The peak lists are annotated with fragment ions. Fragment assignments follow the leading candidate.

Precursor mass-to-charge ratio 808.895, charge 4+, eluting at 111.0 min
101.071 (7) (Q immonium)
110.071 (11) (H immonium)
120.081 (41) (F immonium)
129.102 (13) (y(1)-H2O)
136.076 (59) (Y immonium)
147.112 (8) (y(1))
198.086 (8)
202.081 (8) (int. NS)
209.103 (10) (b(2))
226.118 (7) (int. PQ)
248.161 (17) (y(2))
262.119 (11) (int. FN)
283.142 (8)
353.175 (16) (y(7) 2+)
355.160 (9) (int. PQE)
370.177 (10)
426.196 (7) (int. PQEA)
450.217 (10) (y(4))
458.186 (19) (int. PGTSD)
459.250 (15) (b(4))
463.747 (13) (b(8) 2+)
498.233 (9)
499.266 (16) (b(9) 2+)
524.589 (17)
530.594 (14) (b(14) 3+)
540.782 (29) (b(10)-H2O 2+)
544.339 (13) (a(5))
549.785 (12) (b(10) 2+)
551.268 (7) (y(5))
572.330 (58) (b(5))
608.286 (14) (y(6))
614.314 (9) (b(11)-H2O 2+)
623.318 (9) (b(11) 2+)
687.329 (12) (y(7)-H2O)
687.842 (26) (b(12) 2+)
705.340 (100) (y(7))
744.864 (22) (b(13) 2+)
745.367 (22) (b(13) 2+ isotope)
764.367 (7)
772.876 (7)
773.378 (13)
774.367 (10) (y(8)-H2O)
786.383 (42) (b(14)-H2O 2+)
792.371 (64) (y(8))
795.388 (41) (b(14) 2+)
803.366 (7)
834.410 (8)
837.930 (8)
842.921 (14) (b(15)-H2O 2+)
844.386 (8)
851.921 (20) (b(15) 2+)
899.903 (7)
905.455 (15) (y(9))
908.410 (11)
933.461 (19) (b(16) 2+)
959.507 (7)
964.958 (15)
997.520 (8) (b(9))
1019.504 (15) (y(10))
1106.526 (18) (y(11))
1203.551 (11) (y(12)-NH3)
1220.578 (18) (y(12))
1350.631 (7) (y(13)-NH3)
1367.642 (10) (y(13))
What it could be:
- HALHIPQEATFENTLYFNSNLSPGTSDTK [99%]
Modified residues: none
Molecular formula: C143H214N38O48
Calculated monoisotopic mass: 3231.5473 Da
Share of listed intensity explained: 86%
Bond coverage: 23 of 28
From protein: Macrophage mannose receptor 1 (Mrc1, Q61830)
Residues: 1414-1442
Protein's organism: Mus musculus

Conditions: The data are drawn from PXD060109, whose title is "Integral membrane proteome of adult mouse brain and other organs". The origin of the sample is Mus musculus. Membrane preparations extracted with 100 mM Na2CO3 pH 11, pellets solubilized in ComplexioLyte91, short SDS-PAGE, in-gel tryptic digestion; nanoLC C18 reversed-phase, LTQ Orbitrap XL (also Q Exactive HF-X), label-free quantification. Sample conditions: genotype: wild type; material: spleen; extract: integral membrane fraction (carbonate-extracted); time: adult. Digestion enzyme: trypsin.